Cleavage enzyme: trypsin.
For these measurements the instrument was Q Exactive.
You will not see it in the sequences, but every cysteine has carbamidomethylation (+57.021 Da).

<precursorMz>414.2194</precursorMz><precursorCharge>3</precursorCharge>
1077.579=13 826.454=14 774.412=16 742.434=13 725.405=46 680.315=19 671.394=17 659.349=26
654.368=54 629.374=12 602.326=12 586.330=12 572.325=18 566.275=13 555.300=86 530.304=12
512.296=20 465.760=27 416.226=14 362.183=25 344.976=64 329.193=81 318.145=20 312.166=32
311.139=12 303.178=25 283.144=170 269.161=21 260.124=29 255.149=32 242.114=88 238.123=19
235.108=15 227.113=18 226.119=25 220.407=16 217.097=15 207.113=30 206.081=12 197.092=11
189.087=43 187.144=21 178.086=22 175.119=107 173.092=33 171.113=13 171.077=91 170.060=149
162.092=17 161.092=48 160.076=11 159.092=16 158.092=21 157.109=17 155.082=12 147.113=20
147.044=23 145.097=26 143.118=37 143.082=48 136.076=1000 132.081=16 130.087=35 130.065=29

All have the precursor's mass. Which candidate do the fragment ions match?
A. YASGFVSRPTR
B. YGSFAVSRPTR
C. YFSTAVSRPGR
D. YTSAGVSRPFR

Pick C, YFSTAVSRPGR.

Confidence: almost certain
Fragment annotation: 136.076 imm Y | 283.144 a2 | 175.119 y1 | 171.077 internal ST-H2O | 242.114 internal STA-H2O | 555.300 y5-NH3 | 329.193 y3 | 654.368 y6-NH3 | 161.092 internal ST-CO | 725.405 y7-NH3 | 189.087 internal ST | 143.118 internal AV-CO | 173.092 internal TA | 312.166 y3-NH3 | 207.113 internal FS-CO | 260.124 internal STA | 465.760 y9++ | 145.097 internal TA-CO | 158.092 y1-NH3 | 572.325 y5 | 157.109 y1-H2O | 671.394 y6 | 217.097 internal FS-H2O | 235.108 internal FS | 826.454 y8-NH3 | 1077.579 y10 | 742.434 y7 | 171.113 internal AV | 155.082 internal PG | 311.139 b2